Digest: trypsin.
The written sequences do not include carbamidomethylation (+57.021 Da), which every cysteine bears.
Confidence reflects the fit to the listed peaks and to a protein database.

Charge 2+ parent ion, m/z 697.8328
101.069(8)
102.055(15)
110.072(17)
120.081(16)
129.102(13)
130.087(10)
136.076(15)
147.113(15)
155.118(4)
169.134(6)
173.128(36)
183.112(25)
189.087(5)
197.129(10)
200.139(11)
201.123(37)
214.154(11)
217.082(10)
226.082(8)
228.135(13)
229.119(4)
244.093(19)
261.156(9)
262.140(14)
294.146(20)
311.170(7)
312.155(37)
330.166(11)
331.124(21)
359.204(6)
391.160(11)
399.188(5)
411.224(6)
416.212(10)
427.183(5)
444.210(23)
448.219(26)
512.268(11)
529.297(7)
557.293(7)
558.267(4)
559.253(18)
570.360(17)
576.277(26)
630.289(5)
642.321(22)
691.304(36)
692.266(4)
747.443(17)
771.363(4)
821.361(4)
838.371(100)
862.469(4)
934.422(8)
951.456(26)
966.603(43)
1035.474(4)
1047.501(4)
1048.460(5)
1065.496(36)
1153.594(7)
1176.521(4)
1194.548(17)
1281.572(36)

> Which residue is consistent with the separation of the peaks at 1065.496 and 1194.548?
Gap: 129.052 | Match: glutamate (E) | Residue mass: 129.043

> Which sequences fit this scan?
1. ISENIFDQWDK	firm, 99%

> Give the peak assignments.
102.06 immonium E; 120.08 immonium F; 129.10 y1-H2O; 130.09 y1-NH3; 147.11 y1; 173.13 a2; 183.11 b2-H2O; 189.09 int. SE-CO; 200.14 int. NI-CO; 201.12 b2; 217.08 int. SE; 226.08 int. EN-H2O; 228.14 int. NI; 244.09 int. EN; 262.14 y2; 312.16 b3-H2O; 330.17 b3; 331.12 int. SEN; 391.16 int. FDQ; 416.21 a4; 427.18 b4-NH3; 444.21 b4; 448.22 y3; 529.30 a5; 557.29 b5; 558.27 y4-H2O; 559.25 y4-NH3; 576.28 y4; 691.30 y5; 838.37 y6; 934.42 y7-NH3; 951.46 y7; 1065.50 y8; 1176.52 y9-H2O; 1194.55 y9; 1281.57 y10

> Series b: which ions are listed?
b2, b3, b4 and b5.

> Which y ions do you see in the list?
y1, y2, y3, y4, y5, y6, y7, y8, y9 and y10.

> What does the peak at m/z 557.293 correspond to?
m/z: 557.293 | Ion: b5 | Description: the first 5 residues (ISENI), charge 1+